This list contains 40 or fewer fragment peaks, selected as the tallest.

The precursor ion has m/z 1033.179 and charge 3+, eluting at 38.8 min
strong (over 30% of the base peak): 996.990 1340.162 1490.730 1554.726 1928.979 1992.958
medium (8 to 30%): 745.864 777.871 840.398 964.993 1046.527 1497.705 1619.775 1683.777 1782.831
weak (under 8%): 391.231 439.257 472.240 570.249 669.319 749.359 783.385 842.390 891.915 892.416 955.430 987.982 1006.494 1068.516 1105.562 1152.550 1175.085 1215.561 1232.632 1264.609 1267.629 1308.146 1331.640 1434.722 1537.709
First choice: YAAISQDSGLVPIVEPEIM(+15.99)LDGEH(+57.02)GIDR (prob. 30%) or something unlisted (prob. 70%)
Fragment matches: internal PIVE at 439.257; b7 at 749.359; y13^2 at 777.871; y6 at 783.385; y7 at 840.398; y14^2 at 842.390; y15^2 at 891.915; y15^2 M+1 at 892.416; y8 at 955.430; y17-CH4SO^2 at 964.993; y17-H2O^2 at 987.982; y17^2 at 996.990; b10 at 1006.494; y18^2 at 1046.527; y9 at 1068.516; b11 at 1105.562; y21^2 at 1175.085; y10 at 1215.561; y22^2 at 1232.632; y24-NH3^2 at 1331.640; y24^2 at 1340.162; y13-CH4SO at 1490.730; y13-NH3 at 1537.709; y13 at 1554.726; y14-CH4SO at 1619.775; y14 at 1683.777; y15 at 1782.831; y17-CH4SO at 1928.979; y17 at 1992.958

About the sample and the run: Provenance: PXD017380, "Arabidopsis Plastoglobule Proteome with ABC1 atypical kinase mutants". Biological source: Arabidopsis thaliana. Experimental condition: strain: Col-0; time: 2.5 weeks growth; medium: soil, 16 hour photoperiod. Cleaved with trypsin. Measured on Q Exactive.